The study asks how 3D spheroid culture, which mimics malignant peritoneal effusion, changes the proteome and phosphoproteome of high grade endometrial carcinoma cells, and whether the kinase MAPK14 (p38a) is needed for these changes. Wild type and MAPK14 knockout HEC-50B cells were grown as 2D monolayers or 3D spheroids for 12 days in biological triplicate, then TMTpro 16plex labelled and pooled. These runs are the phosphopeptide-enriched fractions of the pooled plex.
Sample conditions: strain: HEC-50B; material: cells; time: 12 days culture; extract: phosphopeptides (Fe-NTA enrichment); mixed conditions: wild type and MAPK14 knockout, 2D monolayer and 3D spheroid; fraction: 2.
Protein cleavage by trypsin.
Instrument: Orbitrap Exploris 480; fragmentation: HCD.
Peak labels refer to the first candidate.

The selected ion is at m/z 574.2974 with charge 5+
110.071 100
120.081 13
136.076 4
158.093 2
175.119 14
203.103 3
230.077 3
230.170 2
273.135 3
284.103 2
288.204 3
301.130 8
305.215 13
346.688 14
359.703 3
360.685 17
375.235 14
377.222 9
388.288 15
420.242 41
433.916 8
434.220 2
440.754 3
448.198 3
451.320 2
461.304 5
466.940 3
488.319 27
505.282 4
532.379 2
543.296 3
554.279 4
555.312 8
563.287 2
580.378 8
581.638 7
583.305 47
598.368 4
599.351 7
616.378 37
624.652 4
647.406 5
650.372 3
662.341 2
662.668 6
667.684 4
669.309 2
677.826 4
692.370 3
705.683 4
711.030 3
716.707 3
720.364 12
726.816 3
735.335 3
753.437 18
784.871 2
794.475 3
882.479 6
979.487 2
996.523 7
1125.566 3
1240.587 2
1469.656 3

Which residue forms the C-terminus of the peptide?
The residue is arginine (R).

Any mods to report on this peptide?
Yes. On the peptide: a TMTpro tag on the N-terminus and a TMTpro tag on K5.

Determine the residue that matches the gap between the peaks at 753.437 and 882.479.
A gap of 129.042 fits glutamate (E), residue mass 129.043.

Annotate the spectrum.
175.119 is y1+; 288.204 is y2+; 375.235 is y3+; 488.319 is y4+; 616.378 is y5+; 753.437 is y6+; 377.222 is y6++; 882.479 is y7+; 996.523 is y8+; 1125.566 is y9+; 563.287 is y9++; 1240.587 is y10+; 677.826 is y11++; 1469.656 is y12+; 735.335 is y12++; 784.871 is y13++; 667.684 is y14+++; 716.707 is y15+++; 420.242 is b1+; 583.305 is b2+; 720.364 is b3+; 360.685 is b3++; 434.220 is b4++; 650.372 is b5++; 433.916 is b5+++; 466.940 is b6+++; 505.282 is b7+++; 543.296 is b8+++; 581.638 is b9+++; 624.652 is b10+++; 662.668 is b11+++; 705.683 is b12+++; 158.093 is y1-NH3+; 598.368 is y5-H2O+; 599.351 is y5-NH3+; 554.279 is y9-H2O++; 669.309 is y11-NH3++; 726.816 is y12-NH3++; 555.312 is a2+; 692.370 is a3+; 230.077 is int(DN); 273.135 is int(YH-CO); 301.130 is int(YH); 448.198 is int(YHF); 532.379 is int(K(tmtpro)V); 580.378 is int(FK(tmtpro)); 647.406 is int(K(tmtpro)VD); 794.475 is int(FK(tmtpro)VD); 110.071 is imm H; 120.081 is imm F; 136.076 is imm Y; 305.215 is intact tag

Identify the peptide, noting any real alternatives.
(tmtpro)-DYHFK(tmtpro)VDNDENEHQLSLR
Confidence in the match: 99%

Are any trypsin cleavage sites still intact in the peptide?
The count is 1, after K5.